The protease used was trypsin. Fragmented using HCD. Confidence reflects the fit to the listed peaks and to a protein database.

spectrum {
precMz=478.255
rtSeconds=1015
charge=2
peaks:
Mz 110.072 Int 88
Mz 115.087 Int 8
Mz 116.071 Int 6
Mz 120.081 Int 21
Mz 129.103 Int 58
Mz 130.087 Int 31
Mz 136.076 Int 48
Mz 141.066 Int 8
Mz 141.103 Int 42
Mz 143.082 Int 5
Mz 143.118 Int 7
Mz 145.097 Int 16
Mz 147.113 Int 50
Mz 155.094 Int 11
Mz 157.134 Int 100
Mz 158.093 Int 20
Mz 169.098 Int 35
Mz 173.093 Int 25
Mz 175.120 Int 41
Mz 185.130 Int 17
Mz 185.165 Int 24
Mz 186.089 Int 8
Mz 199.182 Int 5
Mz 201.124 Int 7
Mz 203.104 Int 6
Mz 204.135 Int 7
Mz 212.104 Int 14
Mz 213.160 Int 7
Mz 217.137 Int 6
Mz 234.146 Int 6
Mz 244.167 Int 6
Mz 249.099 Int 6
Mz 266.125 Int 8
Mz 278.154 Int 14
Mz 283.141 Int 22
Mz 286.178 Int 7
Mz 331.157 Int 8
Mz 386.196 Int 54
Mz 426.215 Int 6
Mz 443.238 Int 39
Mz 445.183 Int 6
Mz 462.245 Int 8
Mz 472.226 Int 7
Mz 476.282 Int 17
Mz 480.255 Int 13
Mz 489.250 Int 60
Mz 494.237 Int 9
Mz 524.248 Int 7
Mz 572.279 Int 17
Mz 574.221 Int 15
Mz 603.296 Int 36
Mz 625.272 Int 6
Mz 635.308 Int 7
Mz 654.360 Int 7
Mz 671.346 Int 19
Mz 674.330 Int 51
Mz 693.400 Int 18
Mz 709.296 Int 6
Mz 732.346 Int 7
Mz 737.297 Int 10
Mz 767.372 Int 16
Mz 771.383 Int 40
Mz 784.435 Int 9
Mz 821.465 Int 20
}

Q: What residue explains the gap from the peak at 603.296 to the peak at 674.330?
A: Peak-to-peak difference 71.034; matches alanine (A), residue mass 71.037.

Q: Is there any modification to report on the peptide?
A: No, none.

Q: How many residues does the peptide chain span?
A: A total of 9 residues.

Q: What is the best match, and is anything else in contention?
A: AIPANPNMK
Confidence: very high

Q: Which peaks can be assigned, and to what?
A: 157.134 a2 | 489.250 y4 | 129.103 y1-H2O | 386.196 y7++ | 674.330 y6 | 147.113 y1 | 771.383 y7 | 603.296 y5 | 130.087 y1-NH3 | 283.141 internal-PAN | 185.130 b2 | 278.154 y2 | 494.237 internal-PANPN | 472.226 y4-NH3